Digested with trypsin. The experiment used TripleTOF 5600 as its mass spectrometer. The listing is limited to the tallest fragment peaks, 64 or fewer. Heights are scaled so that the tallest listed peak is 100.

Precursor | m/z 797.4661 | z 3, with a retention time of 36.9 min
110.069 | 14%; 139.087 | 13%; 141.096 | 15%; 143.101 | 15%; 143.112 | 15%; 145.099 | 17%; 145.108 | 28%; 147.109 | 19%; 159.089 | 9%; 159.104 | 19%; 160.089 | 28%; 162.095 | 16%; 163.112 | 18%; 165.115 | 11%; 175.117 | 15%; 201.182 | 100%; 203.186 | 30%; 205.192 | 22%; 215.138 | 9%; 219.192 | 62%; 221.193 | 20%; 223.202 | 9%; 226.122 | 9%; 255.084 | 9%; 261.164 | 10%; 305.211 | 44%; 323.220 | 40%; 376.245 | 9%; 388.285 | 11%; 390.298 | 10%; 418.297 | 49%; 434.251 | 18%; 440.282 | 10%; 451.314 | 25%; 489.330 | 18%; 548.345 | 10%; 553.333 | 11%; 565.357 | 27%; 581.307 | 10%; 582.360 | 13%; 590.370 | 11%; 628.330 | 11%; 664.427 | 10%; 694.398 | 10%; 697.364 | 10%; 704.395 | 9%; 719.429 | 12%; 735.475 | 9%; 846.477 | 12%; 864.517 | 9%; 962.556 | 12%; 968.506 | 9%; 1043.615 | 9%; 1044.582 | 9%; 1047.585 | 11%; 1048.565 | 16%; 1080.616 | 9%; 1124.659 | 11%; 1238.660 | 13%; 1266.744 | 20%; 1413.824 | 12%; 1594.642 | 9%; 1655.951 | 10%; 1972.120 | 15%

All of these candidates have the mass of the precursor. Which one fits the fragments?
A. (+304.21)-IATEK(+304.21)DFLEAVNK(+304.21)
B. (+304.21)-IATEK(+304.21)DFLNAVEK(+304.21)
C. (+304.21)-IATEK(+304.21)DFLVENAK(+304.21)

Option A: (+304.21)-IATEK(+304.21)DFLEAVNK(+304.21).

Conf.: 99%
Fragment matches: y1 451.31, y2 565.36, y3 664.43, y4 735.48, y5 864.52, y7 1124.66, b1 418.30, b2 489.33, b3 590.37, b4 719.43, b6 1266.74, b7 1413.82, b9 1655.95, y2-NH3 548.35, a1 390.30, cleaved tag 305.21